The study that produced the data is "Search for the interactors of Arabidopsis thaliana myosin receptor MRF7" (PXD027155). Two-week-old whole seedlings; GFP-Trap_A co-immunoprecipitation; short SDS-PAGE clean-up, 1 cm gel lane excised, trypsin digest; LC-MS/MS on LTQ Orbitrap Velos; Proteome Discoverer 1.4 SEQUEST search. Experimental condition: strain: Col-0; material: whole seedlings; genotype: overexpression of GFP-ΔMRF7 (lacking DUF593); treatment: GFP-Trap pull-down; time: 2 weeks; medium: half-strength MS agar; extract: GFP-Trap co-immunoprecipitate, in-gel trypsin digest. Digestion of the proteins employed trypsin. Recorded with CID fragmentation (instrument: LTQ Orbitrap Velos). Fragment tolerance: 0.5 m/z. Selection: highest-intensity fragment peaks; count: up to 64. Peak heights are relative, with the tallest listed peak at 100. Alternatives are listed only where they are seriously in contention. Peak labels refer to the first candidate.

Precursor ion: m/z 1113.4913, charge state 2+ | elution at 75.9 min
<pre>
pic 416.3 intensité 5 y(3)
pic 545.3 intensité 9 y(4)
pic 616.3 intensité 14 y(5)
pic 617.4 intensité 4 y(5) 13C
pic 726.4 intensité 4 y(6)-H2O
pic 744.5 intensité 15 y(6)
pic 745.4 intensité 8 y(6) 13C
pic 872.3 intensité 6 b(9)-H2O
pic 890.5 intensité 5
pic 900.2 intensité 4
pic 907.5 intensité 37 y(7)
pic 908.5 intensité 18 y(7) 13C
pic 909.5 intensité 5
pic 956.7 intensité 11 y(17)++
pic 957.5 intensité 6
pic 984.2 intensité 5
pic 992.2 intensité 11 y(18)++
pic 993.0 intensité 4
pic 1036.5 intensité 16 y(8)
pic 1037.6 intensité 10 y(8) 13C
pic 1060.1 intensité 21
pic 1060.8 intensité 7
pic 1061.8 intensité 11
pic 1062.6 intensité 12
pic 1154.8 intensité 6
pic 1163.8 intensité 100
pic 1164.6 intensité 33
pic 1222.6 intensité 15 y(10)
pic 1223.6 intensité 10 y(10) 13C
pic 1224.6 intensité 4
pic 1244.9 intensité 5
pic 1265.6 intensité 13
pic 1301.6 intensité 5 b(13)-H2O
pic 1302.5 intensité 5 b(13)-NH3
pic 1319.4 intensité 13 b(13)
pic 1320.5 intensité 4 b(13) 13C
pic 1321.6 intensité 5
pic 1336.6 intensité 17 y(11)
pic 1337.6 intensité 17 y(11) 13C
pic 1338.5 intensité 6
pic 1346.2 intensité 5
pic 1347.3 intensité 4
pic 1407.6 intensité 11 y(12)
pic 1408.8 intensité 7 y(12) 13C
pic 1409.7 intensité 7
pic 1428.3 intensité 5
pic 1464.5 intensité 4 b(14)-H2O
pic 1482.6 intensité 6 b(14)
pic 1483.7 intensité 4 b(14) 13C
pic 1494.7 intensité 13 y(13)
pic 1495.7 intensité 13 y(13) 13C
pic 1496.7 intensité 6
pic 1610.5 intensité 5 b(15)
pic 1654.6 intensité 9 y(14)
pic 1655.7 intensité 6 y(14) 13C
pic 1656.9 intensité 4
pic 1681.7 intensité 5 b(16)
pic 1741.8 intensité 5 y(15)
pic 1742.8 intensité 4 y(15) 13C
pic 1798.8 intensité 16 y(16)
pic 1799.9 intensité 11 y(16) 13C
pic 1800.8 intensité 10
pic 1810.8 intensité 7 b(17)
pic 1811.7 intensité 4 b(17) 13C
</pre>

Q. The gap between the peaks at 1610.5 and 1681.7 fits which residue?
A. Subtraction gives 71.2, which matches the residue mass of alanine (A) (71.0).

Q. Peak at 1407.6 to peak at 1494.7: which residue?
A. The two peaks differ by 87.1; this matches serine (S), residue mass 87.0.

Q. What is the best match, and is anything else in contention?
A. DQALGSC[Carbamidomethyl]SANDAEYQAELQR
Chance of being right: 99%

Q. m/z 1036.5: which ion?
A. The signal at m/z 1036.5 is annotated y(8): the last 8 residues (EYQAELQR), charge 1+.